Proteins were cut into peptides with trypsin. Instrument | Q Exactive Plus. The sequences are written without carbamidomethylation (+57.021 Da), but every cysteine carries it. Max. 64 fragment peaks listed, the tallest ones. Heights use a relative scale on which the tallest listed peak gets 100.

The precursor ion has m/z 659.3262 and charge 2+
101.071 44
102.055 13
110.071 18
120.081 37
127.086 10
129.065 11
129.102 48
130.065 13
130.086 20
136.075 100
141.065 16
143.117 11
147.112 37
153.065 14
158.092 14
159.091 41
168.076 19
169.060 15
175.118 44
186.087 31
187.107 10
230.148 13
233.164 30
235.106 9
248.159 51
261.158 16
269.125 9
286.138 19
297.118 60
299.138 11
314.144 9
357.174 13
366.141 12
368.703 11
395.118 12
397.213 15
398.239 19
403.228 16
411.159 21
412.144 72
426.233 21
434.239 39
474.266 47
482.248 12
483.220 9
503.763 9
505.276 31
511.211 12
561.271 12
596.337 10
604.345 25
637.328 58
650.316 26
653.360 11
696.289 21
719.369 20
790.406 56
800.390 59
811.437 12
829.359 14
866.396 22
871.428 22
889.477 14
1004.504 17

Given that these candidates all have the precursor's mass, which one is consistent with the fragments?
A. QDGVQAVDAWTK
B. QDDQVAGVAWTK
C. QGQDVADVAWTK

C.

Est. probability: 0.99
Explained peaks: a1 101.07 | y1-H2O 129.10 | y1-NH3 130.09 | y1 147.11 | a2 158.09 | immonium W 159.09 | b2-H2O 168.08 | b2-NH3 169.06 | b2 186.09 | y2-H2O 230.15 | y2 248.16 | DVA internal 286.14 | b3-NH3 297.12 | b3 314.14 | ADVA internal 357.17 | b4-H2O 411.16 | b4-NH3 412.14 | y3 434.24 | y4 505.28 | b5-NH3 511.21 | y5 604.35 | precursor-H2O++ 650.32 | b7-H2O 696.29 | y6 719.37 | y7 790.41 | b9-H2O 866.40 | y8 889.48 | y9 1004.50